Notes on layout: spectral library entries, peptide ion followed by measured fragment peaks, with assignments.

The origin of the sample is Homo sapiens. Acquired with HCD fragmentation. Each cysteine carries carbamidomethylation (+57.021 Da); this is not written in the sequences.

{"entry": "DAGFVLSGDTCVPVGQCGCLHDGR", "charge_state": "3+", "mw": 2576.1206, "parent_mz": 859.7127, "peak_list": [[120.081, 482, "imm(F)"], [136.075, 75], [138.054, 105], [159.075, 57, "a2"], [175.118, 98, "y1"], [177.102, 117], [187.071, 236, "b2"], [199.143, 74], [199.179, 217], [204.087, 79], [226.118, 64], [227.174, 105], [232.139, 333, "y2"], [244.093, 750, "b3"], [270.143, 58], [304.164, 88, "internal GFV"], [342.202, 413], [347.166, 170, "y3"], [347.204, 67], [363.167, 446, "a4"], [391.160, 811, "b4"], [413.277, 112], [427.253, 94], [441.270, 180], [462.232, 196, "a5"], [484.226, 56, "y4"], [490.229, 291, "b5"], [530.657, 59], [540.341, 62], [597.310, 70, "y5"], [605.153, 55], [620.236, 87], [642.316, 68], [669.283, 66, "y12-H2O++"], [678.297, 757, "y12++"], [727.830, 87, "y13++"], [755.435, 93], [759.391, 68], [814.356, 117, "y7"], [817.937, 76], [831.423, 93], [845.444, 57], [884.437, 76], [902.475, 188], [904.614, 63], [944.398, 97, "y17++"], [944.890, 271], [965.955, 64], [974.379, 239, "y8"], [987.905, 481, "y18++"], [1016.498, 297], [1017.514, 61], [1035.447, 104, "y19-H2O++"], [1044.460, 520, "y19++"], [1044.947, 448], [1093.971, 233, "y20++"], [1159.456, 320, "y10"], [1160.439, 68], [1179.574, 557], [1278.626, 111], [1355.589, 999, "y12"], [1357.565, 72], [1516.175, 70], [2510.073, 70]]}
Confidence: 99%

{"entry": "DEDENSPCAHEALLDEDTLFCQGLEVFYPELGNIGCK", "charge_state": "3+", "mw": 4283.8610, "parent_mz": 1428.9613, "peak_list": [[120.081, 51, "imm(F)"], [126.055, 56], [133.043, 36, "imm(C(cam))"], [138.055, 232], [147.113, 43, "y1"], [168.065, 137], [186.075, 76], [204.086, 306], [217.081, 31, "a2"], [227.102, 28, "internal PE"], [243.134, 28, "internal LE"], [245.076, 65, "b2"], [274.092, 214], [289.096, 76, "internal CQ"], [292.103, 62], [307.142, 52, "y2"], [308.107, 51, "internal FC"], [340.187, 31, "internal PEL"], [346.118, 83, "internal CQG"], [360.105, 44, "b3"], [364.164, 227, "y3"], [366.137, 100], [399.223, 28, "internal GLEV"], [411.191, 31], [436.164, 34, "internal FCQ"], [443.139, 30], [459.203, 34, "internal CQGL"], [477.249, 107, "y4"], [489.150, 28, "b4"], [493.184, 34, "internal FCQG"], [510.255, 29], [511.250, 31, "internal PELGN"], [574.240, 34], [588.245, 51], [591.294, 66, "y5"], [596.339, 27], [624.340, 68], [648.312, 253, "y6"], [687.312, 37], [690.210, 45], [735.303, 38], [761.396, 173, "y7"], [834.373, 32], [890.436, 35, "y8"], [969.471, 35, "y9-H2O"], [970.476, 56], [987.492, 999, "y9"], [1022.413, 26], [1150.553, 352, "y10"], [1284.435, 29, "b11"], [1297.624, 250, "y11"], [1324.516, 26], [1355.460, 29], [1356.472, 31], [1396.682, 94, "y12"], [1398.671, 34], [1468.562, 55, "b13"], [1525.733, 61, "y13"], [1526.734, 66, "y13 iso1"], [1581.657, 62, "b14"], [1582.629, 37], [1695.800, 36], [1696.762, 36], [1697.695, 28]]}
Confidence: 99%

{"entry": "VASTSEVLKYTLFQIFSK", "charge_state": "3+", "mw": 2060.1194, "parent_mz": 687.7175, "peak_list": [[101.072, 75, "imm(Q)"], [102.056, 126, "imm(E)"], [110.073, 116], [120.081, 445, "imm(F)"], [129.103, 999, "y1-H2O"], [130.087, 121, "y1-NH3"], [133.086, 54], [136.077, 304, "imm(Y)"], [143.118, 975, "a2"], [147.113, 255, "y1"], [171.077, 57, "internal ST-H2O"], [171.113, 769, "b2"], [178.053, 187], [187.145, 65, "internal TL-CO"], [189.087, 121, "internal ST"], [197.129, 122, "internal TL-H2O"], [199.182, 47], [201.125, 65, "internal EV-CO"], [210.025, 75], [214.156, 143], [215.140, 69, "internal TL"], [218.151, 132], [229.119, 73, "internal EV"], [234.145, 197, "y2"], [237.125, 57, "internal YT-CO"], [243.134, 149], [247.109, 49, "internal YT-H2O"], [258.111, 67], [258.145, 112, "b3"], [265.120, 59, "internal YT"], [276.135, 69, "internal FQ"], [316.152, 47, "internal SEV"], [381.215, 217, "y3"], [405.164, 52, "internal STSE"], [494.298, 124, "y4"], [504.231, 47], [594.589, 50], [617.319, 44], [619.323, 49], [622.357, 130, "y5"], [637.862, 54, "y10++"], [682.365, 245], [744.439, 60], [752.380, 166], [769.418, 236], [781.422, 57], [790.406, 52], [833.407, 54], [845.911, 72], [852.472, 172], [882.508, 63, "y7"], [902.496, 58, "y15++"], [902.997, 127], [911.480, 108], [946.018, 835, "y16++"], [947.507, 133], [972.523, 65, "y17-H2O++"], [973.020, 121, "y17-NH3++"], [981.535, 400, "y17++"], [1128.565, 46], [1146.627, 275, "y9"], [1147.616, 221], [1274.709, 128, "y10"], [1387.796, 117, "y11"]]}
Confidence: 99%

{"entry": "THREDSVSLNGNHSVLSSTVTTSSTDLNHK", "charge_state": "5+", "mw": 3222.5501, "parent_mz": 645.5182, "peak_list": [[110.072, 95, "imm(H)"], [173.129, 119, "internal SL-CO"], [201.123, 101, "internal SL"], [255.020, 146], [273.030, 462], [274.015, 101], [284.009, 158], [297.029, 123], [315.040, 564], [320.147, 199, "b5++"], [363.662, 172, "b6++"], [399.198, 226, "y7-NH3++"], [413.196, 213, "b7++"], [447.704, 117, "b8-H2O++"], [451.222, 113, "y8++"], [456.713, 237, "b8++"], [471.990, 414], [482.964, 160], [496.993, 999], [501.747, 142, "y9++"], [504.249, 111, "b9-H2O++"], [506.982, 94], [507.968, 126], [508.994, 235], [511.296, 108, "y4"], [512.238, 94, "b14+++"], [512.574, 108, "b14+++ iso1"], [520.992, 124], [526.009, 109], [526.999, 100], [539.005, 146], [539.259, 96], [539.588, 106], [542.005, 122], [545.260, 96, "b15+++"], [552.271, 211, "y10++"], [556.274, 104], [577.286, 104], [582.956, 154, "b16+++"], [605.965, 144], [611.962, 138, "b17+++"], [626.325, 146, "y5"], [628.969, 99], [629.305, 153], [662.652, 125], [668.653, 97], [726.318, 152, "b6"], [727.378, 242, "y6"], [767.857, 123, "b14++"], [808.389, 123, "b15-H2O++"], [814.405, 388, "y7"], [817.388, 352, "b15++"], [825.388, 120, "b7"], [873.932, 273, "b16++"], [901.438, 458, "y8"], [908.439, 206, "b17-H2O++"], [917.451, 102, "b17++"], [942.950, 95], [943.455, 125], [951.960, 208, "b18-H2O++"], [993.476, 148], [1002.485, 602, "y9"], [1011.493, 127, "b19++"], [1103.531, 283, "y10"]]}
Confidence: 99%